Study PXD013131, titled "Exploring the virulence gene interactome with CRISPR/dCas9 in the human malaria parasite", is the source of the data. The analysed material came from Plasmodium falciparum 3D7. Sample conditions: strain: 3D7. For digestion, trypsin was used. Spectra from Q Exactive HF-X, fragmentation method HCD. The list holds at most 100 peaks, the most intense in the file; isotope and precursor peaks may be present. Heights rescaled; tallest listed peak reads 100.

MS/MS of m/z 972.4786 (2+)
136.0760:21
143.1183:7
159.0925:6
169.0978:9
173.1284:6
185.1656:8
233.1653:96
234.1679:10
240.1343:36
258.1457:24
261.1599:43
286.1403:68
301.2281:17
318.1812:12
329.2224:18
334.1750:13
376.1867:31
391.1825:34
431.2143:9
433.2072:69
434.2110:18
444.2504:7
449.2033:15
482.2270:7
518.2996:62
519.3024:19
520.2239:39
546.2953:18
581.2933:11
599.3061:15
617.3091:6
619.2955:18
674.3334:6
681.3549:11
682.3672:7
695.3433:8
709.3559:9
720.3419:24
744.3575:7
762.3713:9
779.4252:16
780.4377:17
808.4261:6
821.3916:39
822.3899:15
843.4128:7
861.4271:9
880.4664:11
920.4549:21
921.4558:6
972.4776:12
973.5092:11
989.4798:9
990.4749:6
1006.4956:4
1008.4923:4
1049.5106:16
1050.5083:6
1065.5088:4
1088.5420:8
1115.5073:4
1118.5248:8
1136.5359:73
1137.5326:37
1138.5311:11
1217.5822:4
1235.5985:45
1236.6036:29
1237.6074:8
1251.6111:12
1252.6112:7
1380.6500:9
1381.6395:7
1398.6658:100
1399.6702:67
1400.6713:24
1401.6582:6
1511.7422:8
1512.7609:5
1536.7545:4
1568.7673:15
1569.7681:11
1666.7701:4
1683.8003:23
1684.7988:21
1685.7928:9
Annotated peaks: 391.1825: y(3); 520.2239: y(4); 619.2955: y(5); 720.3419: y(6); 821.3916: y(7); 920.4549: y(8); 1049.5106: y(9); 1136.5359: y(10); 1235.5985: y(11); 1398.6658: y(12); 1511.7422: y(13); 1568.7673: y(14); 1683.8003: y(15); 261.1599: b(2); 376.1867: b(3); 433.2072: b(4); 546.2953: b(5); 709.3559: b(6); 808.4261: b(7); 1118.5248: y(10)-H2O; 1217.5822: y(11)-H2O; 1380.6500: y(12)-H2O; 1666.7701: y(15)-NH3; 1006.4956: b(9)-H2O; 233.1653: a(2); 518.2996: a(5); 972.4776: p^2+; 240.1343: int EK-H2O; 258.1457: int EK; 286.1403: int LDG; 334.1750: int GIY; 431.2143: int EVTT; 449.2033: int DGIY; 136.0760: imm(Y); 234.1679: a(2) M+1; 434.2110: b(4) M+1; 519.3024: a(5) M+1; 822.3899: y(7) M+1; 921.4558: y(8) M+1; 1050.5083: y(9) M+1; 1137.5326: y(10) M+1; 1138.5311: y(10) M+2; 1236.6036: y(11) M+1; 1237.6074: y(11) M+2; 1399.6702: y(12) M+1; 1400.6713: y(12) M+2; 1569.7681: y(14) M+1; 1684.7988: y(15) M+1; 1685.7928: y(15) M+2
Likeliest peptide: FLDGIYVSEVTTVEKDE
How sure: 99%
Molecular formula: C87H134N18O32 | Calculated monoisotopic mass: 1942.9412 Da | Precursor mass error: +0.8 ppm | Share of listed intensity explained: 80% | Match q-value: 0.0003 | Neutral mass: 1942.943 Da